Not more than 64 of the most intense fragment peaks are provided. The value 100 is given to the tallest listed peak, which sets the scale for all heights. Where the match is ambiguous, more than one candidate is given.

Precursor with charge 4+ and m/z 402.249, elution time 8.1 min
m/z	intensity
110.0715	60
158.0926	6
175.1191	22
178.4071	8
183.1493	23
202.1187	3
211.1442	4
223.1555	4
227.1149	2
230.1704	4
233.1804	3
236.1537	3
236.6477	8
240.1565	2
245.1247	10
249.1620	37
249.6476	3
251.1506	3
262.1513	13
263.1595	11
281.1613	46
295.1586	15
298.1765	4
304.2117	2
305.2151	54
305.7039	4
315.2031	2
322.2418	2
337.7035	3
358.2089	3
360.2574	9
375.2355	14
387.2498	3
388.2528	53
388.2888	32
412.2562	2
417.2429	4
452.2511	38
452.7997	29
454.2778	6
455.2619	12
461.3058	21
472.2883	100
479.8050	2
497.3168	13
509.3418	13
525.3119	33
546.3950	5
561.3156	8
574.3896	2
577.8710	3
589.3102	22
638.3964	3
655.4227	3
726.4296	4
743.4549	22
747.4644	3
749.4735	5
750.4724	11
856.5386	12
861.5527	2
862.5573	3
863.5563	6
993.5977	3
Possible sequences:
* (+304.21)-M(+15.99)HLK(+304.21)PISR - 99%
PTMs: a TMTpro tag on the N-terminus, oxidation on M1 and a TMTpro tag on K4
Calculated mass: 1604.9682 Da
Explained intensity: 59%
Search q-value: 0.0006
From protein: Splicing factor U2AF 35 kDa subunit (U2AF1, Q01081)
Location: 172-179
Peptide ends: one end was not made by the enzyme
Order not fixed by the main ion series: none
Ions assigned:
110.0715	60	imm H
158.0926	6	y1-NH3
175.1191	22	y1
178.4071	8	?
183.1493	23	internal-PI-CO
202.1187	3	?
211.1442	4	internal-PI
223.1555	4	internal-HL-CO
227.1149	2	?
230.1704	4	?
233.1804	3	?
236.1537	3	?
236.6477	8	y4²⁺
240.1565	2	?
245.1247	10	y2-NH3
249.1620	37	?
249.6476	3	?
251.1506	3	internal-HL
262.1513	13	y2
263.1595	11	?
281.1613	46	?
295.1586	15	b2²⁺
298.1765	4	internal-PIS
304.2117	2	?
305.2151	54	cleaved tag
305.7039	4	?
315.2031	2	?
322.2418	2	?
337.7035	3	?
358.2089	3	y3-NH3
360.2574	9	?
375.2355	14	y3
387.2498	3	?
388.2528	53	?
388.2888	32	?
412.2562	2	?
417.2429	4	?
452.2511	38	b1
452.7997	29	y5²⁺
454.2778	6	y4-H2O
455.2619	12	y4-NH3
461.3058	21	?
472.2883	100	y4
479.8050	2	?
497.3168	13	?
509.3418	13	y6²⁺
525.3119	33	b2-CH4SO
546.3950	5	internal-LK(+304.21)
561.3156	8	a2
574.3896	2	?
577.8710	3	y7²⁺
589.3102	22	b2
638.3964	3	b3-CH4SO
655.4227	3	?
726.4296	4	?
743.4549	22	?
747.4644	3	?
749.4735	5	?
750.4724	11	?
856.5386	12	?
861.5527	2	?
862.5573	3	?
863.5563	6	?
993.5977	3	?

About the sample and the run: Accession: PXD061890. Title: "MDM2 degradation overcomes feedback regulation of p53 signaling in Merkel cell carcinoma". The sample was sourced from Homo sapiens. Enzyme: trypsin. Run on Orbitrap Fusion Lumos, fragmented with HCD.